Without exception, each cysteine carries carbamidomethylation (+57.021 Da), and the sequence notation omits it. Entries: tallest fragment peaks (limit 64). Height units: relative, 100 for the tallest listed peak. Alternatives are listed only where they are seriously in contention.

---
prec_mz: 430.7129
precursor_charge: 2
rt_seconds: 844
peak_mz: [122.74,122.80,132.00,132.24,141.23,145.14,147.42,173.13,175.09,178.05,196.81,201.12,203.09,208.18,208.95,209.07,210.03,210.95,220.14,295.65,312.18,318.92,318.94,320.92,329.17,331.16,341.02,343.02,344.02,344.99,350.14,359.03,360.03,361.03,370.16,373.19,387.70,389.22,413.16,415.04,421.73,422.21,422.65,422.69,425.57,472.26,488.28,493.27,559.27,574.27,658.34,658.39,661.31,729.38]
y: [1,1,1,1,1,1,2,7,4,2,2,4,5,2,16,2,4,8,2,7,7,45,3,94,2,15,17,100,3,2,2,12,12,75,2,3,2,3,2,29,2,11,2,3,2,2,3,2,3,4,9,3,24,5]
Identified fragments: 175.09 = a2+; 203.09 = b2+; 559.27 = y5+; 658.34 = y6+; 729.38 = y7+
Best hit: MAVEDAPK
Reliability: fairly high
Molecular formula: C36H61N9O13S
Share of listed intensity explained: 5%
Bonds covered: 3 of 7
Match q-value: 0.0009
Source protein: Alpha-keto-acid decarboxylase (GZ130_01170, A0ABD6JCX1)
Precursor neutral mass: 859.411 Da
Order not shown by the fragments: E4-K8

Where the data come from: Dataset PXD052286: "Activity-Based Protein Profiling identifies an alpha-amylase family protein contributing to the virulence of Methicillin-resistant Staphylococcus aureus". The sample under study is from Staphylococcus aureus. Experimental condition: strain: USA300 JE2; material: cells; medium: tryptic soy agar with 100 mM MgCl2; time: 24 h growth; extract: streptavidin enrichment of probe-labelled proteins. Protein digestion was performed with trypsin. The measurements used LTQ Orbitrap as the mass spectrometer and CID for fragmentation.